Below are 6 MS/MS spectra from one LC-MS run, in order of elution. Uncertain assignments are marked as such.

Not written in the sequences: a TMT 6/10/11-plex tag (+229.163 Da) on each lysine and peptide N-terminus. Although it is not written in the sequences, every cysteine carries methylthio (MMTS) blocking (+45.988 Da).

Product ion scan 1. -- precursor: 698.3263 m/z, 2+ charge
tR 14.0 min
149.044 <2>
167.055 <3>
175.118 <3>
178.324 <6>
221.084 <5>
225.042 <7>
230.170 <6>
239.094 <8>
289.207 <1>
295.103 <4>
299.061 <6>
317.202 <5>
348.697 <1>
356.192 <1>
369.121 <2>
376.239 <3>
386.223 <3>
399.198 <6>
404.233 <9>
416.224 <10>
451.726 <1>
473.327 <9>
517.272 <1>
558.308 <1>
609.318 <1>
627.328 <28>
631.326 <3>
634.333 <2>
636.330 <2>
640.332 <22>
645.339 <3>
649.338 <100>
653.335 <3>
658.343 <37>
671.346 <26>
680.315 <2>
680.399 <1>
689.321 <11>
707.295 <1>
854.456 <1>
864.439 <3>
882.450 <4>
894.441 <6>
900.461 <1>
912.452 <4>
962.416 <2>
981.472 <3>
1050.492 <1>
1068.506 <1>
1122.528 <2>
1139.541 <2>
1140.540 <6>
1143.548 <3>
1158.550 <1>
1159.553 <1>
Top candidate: SSPGS(ph)PGTPGSR [95%]
Precursor mass error: -1.0 ppm
Share of listed intensity explained: 60%
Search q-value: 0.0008
Protein match: Microtubule-associated protein tau (Mapt, P10637)
Precursor neutral mass: 1394.638 Da
Peptide ends: one end was not made by the enzyme
Order taken from the database: P3-G4, P6-G7, P9-S11
Annotation: 175.118 -> y1, 230.170 -> tag ion, 289.207 -> a1, 317.202 -> b1, 376.239 -> a2, 386.223 -> b2-H2O, 399.198 -> y4-NH3, 404.233 -> b2, 416.224 -> y4, 517.272 -> y5, 558.308 -> b4, 627.328 -> b5-H3PO4, 649.338 -> prec-H3PO4++, 653.335 -> y7-H2O, 671.346 -> y7, 689.321 -> prec-H2O++, 707.295 -> b5-H2O, 882.450 -> b8-H3PO4, 894.441 -> y10-H3PO4, 962.416 -> b8-H2O, 981.472 -> y11-H3PO4

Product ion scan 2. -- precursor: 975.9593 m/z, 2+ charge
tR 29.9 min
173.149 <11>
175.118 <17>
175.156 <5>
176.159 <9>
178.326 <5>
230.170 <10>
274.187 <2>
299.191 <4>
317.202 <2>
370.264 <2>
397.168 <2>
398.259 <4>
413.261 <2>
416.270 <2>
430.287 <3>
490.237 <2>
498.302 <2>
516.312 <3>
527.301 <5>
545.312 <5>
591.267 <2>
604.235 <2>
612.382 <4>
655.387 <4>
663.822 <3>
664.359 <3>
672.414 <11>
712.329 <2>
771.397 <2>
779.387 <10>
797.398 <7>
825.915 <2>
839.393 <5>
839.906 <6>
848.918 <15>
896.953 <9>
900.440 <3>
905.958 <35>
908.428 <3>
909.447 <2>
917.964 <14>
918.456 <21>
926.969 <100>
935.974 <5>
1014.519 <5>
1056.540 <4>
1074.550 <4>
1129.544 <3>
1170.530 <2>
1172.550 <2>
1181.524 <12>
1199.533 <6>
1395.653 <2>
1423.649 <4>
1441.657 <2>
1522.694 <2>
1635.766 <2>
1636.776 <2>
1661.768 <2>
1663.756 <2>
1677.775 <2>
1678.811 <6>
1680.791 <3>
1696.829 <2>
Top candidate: S(ph)VEHDEASDLEVRR [99%]
Precursor mass error: -0.3 ppm
Share of listed intensity explained: 51%
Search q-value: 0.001
Protein match: Smoothelin-like protein 2 (Smtnl2, Q8CI12)
Precursor neutral mass: 1949.904 Da
Peptide ends: one end was not made by the enzyme
Order taken from the database: V2-E3, H4-D5, E6-D9, L10-E11, V12-R13
Annotation: 175.118 -> y1, 230.170 -> tag ion, 397.168 -> b1, 398.259 -> b2-H3PO4, 413.261 -> y3-NH3, 430.287 -> y3, 490.237 -> b7-H3PO4++, 498.302 -> internal LEVR, 527.301 -> b3-H3PO4, 591.267 -> b9-H3PO4++, 655.387 -> y5-NH3, 663.822 -> y11++, 664.359 -> b4-H3PO4, 672.414 -> y5, 712.329 -> b11-H3PO4++, 779.387 -> b5-H3PO4, 839.906 -> b13-H3PO4++, 908.428 -> b6-H3PO4, 926.969 -> prec-H3PO4++, 1056.540 -> y9-H2O, 1074.550 -> y9, 1172.550 -> y10-NH3, 1181.524 -> b9-H3PO4, 1423.649 -> b11-H3PO4, 1678.811 -> b13-H3PO4

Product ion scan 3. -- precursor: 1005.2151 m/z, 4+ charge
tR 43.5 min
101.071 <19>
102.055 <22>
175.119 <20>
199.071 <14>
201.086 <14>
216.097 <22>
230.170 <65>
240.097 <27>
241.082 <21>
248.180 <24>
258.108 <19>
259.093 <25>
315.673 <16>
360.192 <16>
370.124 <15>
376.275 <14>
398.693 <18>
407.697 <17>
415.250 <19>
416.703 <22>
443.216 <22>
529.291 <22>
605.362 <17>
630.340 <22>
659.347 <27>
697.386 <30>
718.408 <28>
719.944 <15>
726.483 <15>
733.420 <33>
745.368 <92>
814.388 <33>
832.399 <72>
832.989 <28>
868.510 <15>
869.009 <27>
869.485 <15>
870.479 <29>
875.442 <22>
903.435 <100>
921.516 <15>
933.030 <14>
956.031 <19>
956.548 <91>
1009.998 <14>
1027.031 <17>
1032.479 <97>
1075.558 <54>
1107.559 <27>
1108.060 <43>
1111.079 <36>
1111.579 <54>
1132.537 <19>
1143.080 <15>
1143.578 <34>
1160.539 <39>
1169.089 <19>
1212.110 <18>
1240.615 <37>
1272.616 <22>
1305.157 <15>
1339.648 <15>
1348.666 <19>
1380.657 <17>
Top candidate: GQNTDSAEQSQGSDAPVYAM(ox)QDS(ph)RGQLHALTSVSR selected as M+1 [90%]
Share of listed intensity explained: 49%
Protein match: Xin actin-binding repeat-containing protein 1 (Xirp1, O70373)
Precursor neutral mass: 4016.831 Da (M+1 peak)
Order taken from the database: G1-Q2, S10-L27, A29-S34
Annotation: 101.071 -> imm(Q), 102.055 -> imm(E), 175.119 -> y1, 230.170 -> tag ion, 360.192 -> internal PVY, 415.250 -> b2, 529.291 -> b3, 630.340 -> b4, 697.386 -> y13-H3PO4++, 733.420 -> y7, 745.368 -> b5, 814.388 -> b6-H2O, 832.399 -> b6, 870.479 -> y8, 875.442 -> a7, 903.435 -> b7, 1032.479 -> b8, 1107.559 -> y20-H3PO4++, 1108.060 -> y20-H3PO4++ isotope, 1132.537 -> a9, 1143.080 -> y21-H3PO4++, 1143.578 -> y21-H3PO4++ isotope, 1160.539 -> b9, 1272.616 -> y24-H3PO4++

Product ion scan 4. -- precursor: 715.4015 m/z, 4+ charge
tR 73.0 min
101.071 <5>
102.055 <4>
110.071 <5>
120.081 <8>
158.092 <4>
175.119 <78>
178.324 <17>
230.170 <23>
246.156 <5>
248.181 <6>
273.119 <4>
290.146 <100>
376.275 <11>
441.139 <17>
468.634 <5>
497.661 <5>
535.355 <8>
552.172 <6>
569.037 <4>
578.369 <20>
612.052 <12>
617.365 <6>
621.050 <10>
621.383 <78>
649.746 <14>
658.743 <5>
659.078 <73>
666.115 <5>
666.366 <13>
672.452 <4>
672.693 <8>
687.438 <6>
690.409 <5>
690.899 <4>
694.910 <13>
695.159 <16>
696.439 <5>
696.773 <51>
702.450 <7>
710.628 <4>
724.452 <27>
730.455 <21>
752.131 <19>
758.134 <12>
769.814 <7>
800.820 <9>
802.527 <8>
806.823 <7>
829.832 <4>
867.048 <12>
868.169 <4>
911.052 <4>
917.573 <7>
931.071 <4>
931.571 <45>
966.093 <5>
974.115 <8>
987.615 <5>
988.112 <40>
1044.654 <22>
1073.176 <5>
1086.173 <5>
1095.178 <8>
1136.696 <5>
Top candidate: GTIKKQFLEELLTTQCDR selected as M+2 [90%] / GTIKKQFLEELLTTQ(deam)CDR selected as M+1 [10%]
Share of listed intensity explained: 66%
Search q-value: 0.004
Precursor neutral mass: 2857.577 Da (M+2 peak)
Order taken from the database: G1-Q6, T14-Q15
Annotation, assuming the first: 101.071 -> imm(Q), 102.055 -> imm(E), 120.081 -> imm(F), 158.092 -> y1-NH3, 175.119 -> y1, 230.170 -> tag ion, 273.119 -> y2-NH3, 290.146 -> y2, 497.661 -> b7+++, 535.355 -> b8+++, 578.369 -> b9+++, 621.383 -> b10+++, 659.078 -> b11+++, 672.452 -> b6++, 696.773 -> b12+++, 730.455 -> b13+++, 802.527 -> b8++, 806.823 -> b15+++, 867.048 -> b9++, 931.571 -> b10++, 988.112 -> b11++, 1044.654 -> b12++, 1086.173 -> b13-H2O++, 1095.178 -> b13++, 1136.696 -> b14-H2O++

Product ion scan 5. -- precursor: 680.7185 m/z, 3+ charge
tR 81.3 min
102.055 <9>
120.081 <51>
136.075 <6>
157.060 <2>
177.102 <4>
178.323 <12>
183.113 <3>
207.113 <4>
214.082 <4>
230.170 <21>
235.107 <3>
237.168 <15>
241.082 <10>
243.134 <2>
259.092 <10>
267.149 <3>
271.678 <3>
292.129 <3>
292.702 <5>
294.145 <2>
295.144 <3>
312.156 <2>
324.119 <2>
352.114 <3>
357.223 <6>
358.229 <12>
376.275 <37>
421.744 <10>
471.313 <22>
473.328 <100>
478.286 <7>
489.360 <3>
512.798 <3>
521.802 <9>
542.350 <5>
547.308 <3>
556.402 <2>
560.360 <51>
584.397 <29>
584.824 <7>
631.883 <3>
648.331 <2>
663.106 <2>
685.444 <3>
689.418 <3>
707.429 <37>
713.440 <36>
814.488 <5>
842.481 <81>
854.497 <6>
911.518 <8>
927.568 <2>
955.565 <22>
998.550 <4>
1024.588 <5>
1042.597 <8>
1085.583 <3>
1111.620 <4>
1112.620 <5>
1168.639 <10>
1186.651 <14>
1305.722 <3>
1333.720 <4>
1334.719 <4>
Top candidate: QIIEQ(deam)LSSGFFSPK [99%]
Precursor mass error: -0.4 ppm
Share of listed intensity explained: 87%
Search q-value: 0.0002
Precursor neutral mass: 2039.134 Da
Order taken from the database: none
Annotation: 102.055 -> imm(E), 120.081 -> imm(F), 207.113 -> internal FS-CO, 230.170 -> tag ion, 235.107 -> internal FS, 237.168 -> y2++, 241.082 -> internal EQ(deam)-H2O, 243.134 -> internal IE, 259.092 -> internal EQ(deam), 267.149 -> internal FF-CO, 271.678 -> y3-H2O++, 292.129 -> internal SGF, 295.144 -> internal FF, 358.229 -> b1, 376.275 -> y1, 471.313 -> b2, 473.328 -> y2, 542.350 -> y3-H2O, 556.402 -> a3, 560.360 -> y3, 584.397 -> b3, 685.444 -> a4, 689.418 -> y4-H2O, 707.429 -> y4, 713.440 -> b4, 814.488 -> a5, 842.481 -> b5, 854.497 -> y5, 911.518 -> y6, 927.568 -> a6, 955.565 -> b6, 998.550 -> y7, 1024.588 -> b7-H2O, 1042.597 -> b7, 1085.583 -> y8, 1111.620 -> b8-H2O, 1112.620 -> b8-H2O isotope, 1168.639 -> b9-H2O, 1186.651 -> b9, 1305.722 -> a10, 1333.720 -> b10, 1334.719 -> b10 isotope

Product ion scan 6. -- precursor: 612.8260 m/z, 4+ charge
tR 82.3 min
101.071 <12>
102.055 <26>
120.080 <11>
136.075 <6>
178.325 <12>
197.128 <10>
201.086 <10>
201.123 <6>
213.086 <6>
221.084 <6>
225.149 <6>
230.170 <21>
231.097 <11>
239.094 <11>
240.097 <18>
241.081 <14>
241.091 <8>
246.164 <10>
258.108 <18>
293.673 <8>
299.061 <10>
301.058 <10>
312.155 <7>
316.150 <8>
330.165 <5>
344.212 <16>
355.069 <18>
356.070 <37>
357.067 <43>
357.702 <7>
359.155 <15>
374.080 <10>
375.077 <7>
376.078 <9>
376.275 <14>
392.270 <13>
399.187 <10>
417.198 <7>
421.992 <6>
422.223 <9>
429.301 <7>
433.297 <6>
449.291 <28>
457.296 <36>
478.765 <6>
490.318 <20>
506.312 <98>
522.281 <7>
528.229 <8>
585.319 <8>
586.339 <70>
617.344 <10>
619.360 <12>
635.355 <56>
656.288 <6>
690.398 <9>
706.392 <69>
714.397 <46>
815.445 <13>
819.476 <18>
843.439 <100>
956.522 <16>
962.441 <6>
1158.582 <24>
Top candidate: NLQEEISDLTEQLSEGGK [70%] / NLEQEISDLTEQLSEGGK [5%]
Precursor neutral mass: 2447.275 Da
Annotation, assuming the first: 101.071 -> imm(Q), 102.055 -> imm(E), 230.170 -> tag ion, 312.155 -> internal EIS-H2O, 316.150 -> internal ISD, 330.165 -> internal EIS, 344.212 -> b1, 359.155 -> internal TEQ, 376.275 -> y1, 417.198 -> internal SDLT, 429.301 -> a2, 433.297 -> y2, 457.296 -> b2, 490.318 -> y3, 619.360 -> y4, 706.392 -> y5, 714.397 -> b4, 815.445 -> a5, 819.476 -> y6, 843.439 -> b5, 956.522 -> b6, 1158.582 -> b8

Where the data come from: The sample was obtained from Mus musculus. Tissue proteins extracted, trypsin digested, TMT 10-plex labeled and pooled; acetyl-lysine immunoaffinity enrichment, then TiO2 phosphopeptide enrichment of flow-through; 2D nanoLC-MS/MS on Dionex UltiMate 3000 with Orbitrap Fusion Lumos, MS2 quantification. Digestion enzyme: trypsin. MS used: Orbitrap Fusion Lumos.